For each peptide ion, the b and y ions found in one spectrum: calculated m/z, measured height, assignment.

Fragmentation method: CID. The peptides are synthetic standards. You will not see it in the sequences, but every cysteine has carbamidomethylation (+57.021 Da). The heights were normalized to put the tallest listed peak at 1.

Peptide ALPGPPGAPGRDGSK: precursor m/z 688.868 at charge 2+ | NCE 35
* 234.145/0.001 y2
* 282.181/0.002 b3
* 291.166/0.018 y3
* 339.203/0.005 b4
* 394.206/0.002 y8(2+)
* 406.193/0.008 y4
* 436.255/0.005 b5
* 471.244/0.006 y10(2+)
* 486.275/0.005 b11(2+)
* 519.770/0.135 y11(2+)
* 533.308/0.020 b6
* 548.281/0.013 y12(2+)
* 562.294/0.004 y5
* 572.299/0.007 b13(2+)
* 590.330/0.010 b7
* 596.807/1.000 y13(2+)
* 615.815/0.013 b14(2+)
* 619.316/0.004 y6
* 653.349/0.030 y14(2+)
* 661.367/0.044 b8
* 716.369/0.037 y7
* 758.420/0.003 b9
* 787.406/0.014 y8
* 815.441/0.002 b10
* 844.427/0.010 y9
* 941.480/0.020 y10
* 971.542/0.005 b11
* 1038.533/0.016 y11
* 1086.569/0.016 b12
* 1095.554/0.014 y12
* 1143.591/0.002 b13
* 1192.607/0.012 y13
* 1230.623/0.006 b14
* 1305.691/0.001 y14

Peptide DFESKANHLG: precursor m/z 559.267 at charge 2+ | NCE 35
* 189.123/0.048 y2
* 256.135/0.008 y5(2+)
* 263.103/0.265 b2
* 304.140/0.003 b5(2+)
* 320.182/0.006 y6(2+)
* 326.182/0.060 y3
* 363.698/0.076 y7(2+)
* 392.145/0.125 b3
* 428.220/0.120 y8(2+)
* 440.225/0.059 y4
* 465.209/1.000 b8(2+)
* 479.177/0.086 b4
* 501.754/0.470 y9(2+)
* 511.262/0.185 y5
* 521.751/0.718 b9(2+)
* 607.272/0.025 b5
* 639.357/0.132 y6
* 678.309/0.046 b6
* 726.389/0.430 y7
* 792.352/0.116 b7
* 855.432/0.238 y8
* 929.411/0.329 b8
* 1002.500/0.004 y9

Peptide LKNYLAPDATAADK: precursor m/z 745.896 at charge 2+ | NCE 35
* 242.186/0.079 b2
* 262.140/0.021 y2
* 333.177/0.015 y3
* 346.167/0.002 y7(2+)
* 356.229/0.060 b3
* 404.214/0.039 y4
* 430.211/0.007 y9(2+)
* 458.250/0.004 b8(2+)
* 505.262/0.035 y5
* 519.293/0.146 b4
* 544.293/0.003 b10(2+)
* 568.285/0.008 y11(2+)
* 576.299/0.160 y6
* 579.811/0.003 b11(2+)
* 615.330/0.076 b12(2+)
* 625.307/0.004 y12(2+)
* 632.377/0.339 b5
* 672.843/0.028 b13(2+)
* 689.354/0.140 y13(2+)
* 691.326/0.026 y7
* 703.414/0.544 b6
* 788.378/1.000 y8
* 800.466/0.013 b7
* 859.416/0.931 y9
* 915.493/0.095 b8
* 972.500/0.474 y10
* 986.531/0.022 b9
* 1087.578/0.022 b10
* 1135.563/0.224 y11
* 1158.615/0.023 b11
* 1229.652/0.032 b12
* 1249.606/0.527 y12
* 1344.679/0.070 b13